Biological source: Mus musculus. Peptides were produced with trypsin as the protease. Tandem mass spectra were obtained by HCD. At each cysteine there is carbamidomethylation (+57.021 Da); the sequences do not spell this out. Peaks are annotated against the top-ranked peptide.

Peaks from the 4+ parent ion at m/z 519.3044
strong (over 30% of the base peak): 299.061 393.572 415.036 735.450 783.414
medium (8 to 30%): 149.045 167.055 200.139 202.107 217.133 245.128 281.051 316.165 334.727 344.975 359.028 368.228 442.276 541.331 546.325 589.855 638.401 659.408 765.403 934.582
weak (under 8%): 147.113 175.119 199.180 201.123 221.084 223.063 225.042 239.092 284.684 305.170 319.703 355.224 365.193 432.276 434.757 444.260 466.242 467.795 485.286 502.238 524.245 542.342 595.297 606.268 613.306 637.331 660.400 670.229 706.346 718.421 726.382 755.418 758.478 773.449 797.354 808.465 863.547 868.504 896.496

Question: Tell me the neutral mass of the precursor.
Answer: 2073.188 Da [(m/z − 1.00728) × 4].

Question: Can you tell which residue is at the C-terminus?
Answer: R, arginine.

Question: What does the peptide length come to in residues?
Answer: The peptide is 20 residues long.

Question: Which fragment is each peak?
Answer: 175.12 y1 | 200.14 a3 | 217.13 internal PF-28 | 245.13 internal PF | 316.17 internal PFA | 319.70 y6^2+ | 365.19 b4 | 368.23 y7^2+ | 393.57 y11^3+ | 432.28 y8^2+ | 442.28 y4 | 444.26 internal PFAK | 466.24 b5 | 467.80 y9^2+ | 541.33 y10^2+ | 589.86 y11^2+ | 595.30 b6-18 | 613.31 b6 | 638.40 y6 | 718.42 y7-17 | 735.45 y7 | 755.42 a8 | 765.40 b8-18 | 783.41 b8 | 863.55 y8 | 868.50 a9 | 896.50 b9 | 934.58 y9

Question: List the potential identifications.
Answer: AGVHTFLGIPFAKPPVGPLR
How sure: 0.99
Other candidates: none in contention
Likely co-fragmented peptide: SLHDALCVLAQTVK (3+, m/z 518.95): 147.11 y1 | 201.12 b2 | 524.25 b5 | 546.33 y5 | 637.33 b6 | 659.41 y6 | 758.48 y7 | 797.35 b7